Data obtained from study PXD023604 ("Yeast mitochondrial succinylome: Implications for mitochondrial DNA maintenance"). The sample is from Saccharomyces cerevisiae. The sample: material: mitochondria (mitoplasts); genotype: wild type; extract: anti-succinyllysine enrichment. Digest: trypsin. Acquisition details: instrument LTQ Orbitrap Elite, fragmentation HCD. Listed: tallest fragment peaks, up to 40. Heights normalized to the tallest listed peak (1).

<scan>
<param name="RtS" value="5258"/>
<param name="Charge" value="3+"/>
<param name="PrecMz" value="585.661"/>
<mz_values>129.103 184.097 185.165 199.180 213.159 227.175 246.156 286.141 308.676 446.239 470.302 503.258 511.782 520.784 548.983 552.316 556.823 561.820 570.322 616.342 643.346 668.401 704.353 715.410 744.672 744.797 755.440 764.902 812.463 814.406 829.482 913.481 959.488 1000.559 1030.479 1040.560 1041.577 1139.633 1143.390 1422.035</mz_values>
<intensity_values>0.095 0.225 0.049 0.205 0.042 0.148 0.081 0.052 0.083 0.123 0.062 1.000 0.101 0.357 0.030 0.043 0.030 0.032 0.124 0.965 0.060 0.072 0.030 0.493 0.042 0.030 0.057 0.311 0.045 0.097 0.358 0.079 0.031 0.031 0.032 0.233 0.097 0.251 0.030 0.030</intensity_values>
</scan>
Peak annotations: 503.258 y5, 616.342 y6, 715.410 y7, 520.784 b9²⁺, 764.902 y14²⁺, 1139.633 b10, 1040.560 b9, 199.180 a2, 227.175 b2, 570.322 b10²⁺, 446.239 y4, 511.782 b9-H2O²⁺, 308.676 y6²⁺, 246.156 y2, 668.401 b6, 470.302 b4, 643.346 y12²⁺, 755.440 b7, 286.141 internal GK[Succinyl], 185.165 internal VI-CO, 812.463 b8, 213.159 internal VI, 1000.559 y9
Best hit: LIKDPTSGK[Succinyl]VIGAEAR
Confidence: 0.99
Competing matches: none found
PTMs: succinylation on K9; Molecular formula: C76H131N21O26; Theoretical neutral mass: 1753.9574 Da; Intensity explained: 79%; Protein match: Glycerol-3-phosphate dehydrogenase, mitochondrial (GUT2, P32191); Taxon: Saccharomyces cerevisiae; Measured neutral mass: 1753.961 Da